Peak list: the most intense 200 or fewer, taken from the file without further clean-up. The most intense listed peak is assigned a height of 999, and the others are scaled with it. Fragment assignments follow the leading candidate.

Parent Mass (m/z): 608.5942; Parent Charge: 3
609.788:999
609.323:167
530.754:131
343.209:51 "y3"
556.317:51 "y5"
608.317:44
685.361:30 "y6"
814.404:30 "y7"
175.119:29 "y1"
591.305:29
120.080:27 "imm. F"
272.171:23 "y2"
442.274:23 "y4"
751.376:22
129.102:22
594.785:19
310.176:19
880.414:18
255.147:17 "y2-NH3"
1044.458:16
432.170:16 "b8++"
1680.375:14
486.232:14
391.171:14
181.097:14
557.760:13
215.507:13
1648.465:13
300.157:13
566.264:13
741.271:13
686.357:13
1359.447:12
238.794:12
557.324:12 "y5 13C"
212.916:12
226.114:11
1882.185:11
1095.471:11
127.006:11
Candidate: FGGHETSM[Oxidation]M[Oxidation]EENVAPR
Confidence: 0.99
Alternatives: none
Modified residues: oxidation on M8 and oxidation on M9
Monoisotopic mass: 1822.7614 Da
Error: -0.4 ppm
Intensity explained: 15%
Bond coverage: 8 of 15
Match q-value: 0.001
Organism: Caenorhabditis elegans
Precursor neutral mass: 1822.761 Da
Residues whose order the peaks leave open: F1-M8

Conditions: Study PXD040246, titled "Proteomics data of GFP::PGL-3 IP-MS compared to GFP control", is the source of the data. Taxonomy: Caenorhabditis elegans. Immunoprecipitation-mass spectrometry was used to identify protein components of PGL granules in heat-stressed Caenorhabditis elegans embryos. GFP::PGL-3 was pulled down with GFP-Trap beads from extracts of embryos grown at 26 °C and compared with a GFP-only control pull-down. Recorded for this sample: material: embryos; treatment: heat stress (26 °C); extract: GFP-Trap immunoprecipitation. The protease used was trypsin. Spectra from Orbitrap Exploris 480, fragmentation method HCD.